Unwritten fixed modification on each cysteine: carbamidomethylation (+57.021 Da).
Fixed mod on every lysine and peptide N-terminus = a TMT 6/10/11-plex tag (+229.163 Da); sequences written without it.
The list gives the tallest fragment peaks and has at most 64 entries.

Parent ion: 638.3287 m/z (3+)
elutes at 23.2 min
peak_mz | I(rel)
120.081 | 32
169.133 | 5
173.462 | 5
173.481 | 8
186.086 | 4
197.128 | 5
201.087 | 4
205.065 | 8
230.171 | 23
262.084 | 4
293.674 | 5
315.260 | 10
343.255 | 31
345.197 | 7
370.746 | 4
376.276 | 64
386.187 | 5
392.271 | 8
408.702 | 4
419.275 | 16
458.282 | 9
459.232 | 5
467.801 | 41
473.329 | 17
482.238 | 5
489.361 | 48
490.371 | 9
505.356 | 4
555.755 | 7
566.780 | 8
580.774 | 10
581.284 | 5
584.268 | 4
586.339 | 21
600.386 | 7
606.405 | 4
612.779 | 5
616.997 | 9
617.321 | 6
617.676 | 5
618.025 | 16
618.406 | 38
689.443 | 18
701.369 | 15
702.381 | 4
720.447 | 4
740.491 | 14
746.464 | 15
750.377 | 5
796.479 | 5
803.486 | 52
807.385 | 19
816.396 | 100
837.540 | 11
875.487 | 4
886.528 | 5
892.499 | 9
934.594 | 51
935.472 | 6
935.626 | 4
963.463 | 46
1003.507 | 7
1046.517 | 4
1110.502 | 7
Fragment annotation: y1 +K = 376.276; y2 +I = 489.361; y3 +E = 618.406; y4 +A = 689.443; y5 +G = 746.464; y6 +G = 803.486; b1 +D = 345.197; b2 +L = 458.282; b3 +Q = 586.339; b4 +D = 701.369; b5 +D = 816.396; b6 +F = 963.463; b7 +M(ox) = 1110.502; y3-H2O = 600.386; a6 = 935.472; p-CH4SO+++ = 616.997; internal GGA = 186.086; internal AE = 201.087; internal M(ox)G = 205.065; internal M(ox)GG = 262.084; imm(F) = 120.081; cleaved tag = 230.171
Rank 1: DLQDDFM(ox)GGAEIK
Confidence: 99%
PTMs: oxidation on M7; Theoretical neutral mass: 1911.9654 Da; Backbone bonds with an ion: 12 of 12; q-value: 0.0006; Protein: Elongation factor Tu, chloroplastic (CHLRE_12g516200v5, A8JHX9); Residues: 546-558; Measured neutral mass: 1911.964 Da; Order not fixed by the main ion series: none

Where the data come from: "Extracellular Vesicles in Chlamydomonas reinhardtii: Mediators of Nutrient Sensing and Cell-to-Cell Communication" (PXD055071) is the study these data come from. Sample organism: Chlamydomonas reinhardtii. Conditions of this sample: material: extracellular vesicles from culture medium. The peptides result from digestion with trypsin. Spectra were recorded on Orbitrap Fusion using HCD fragmentation.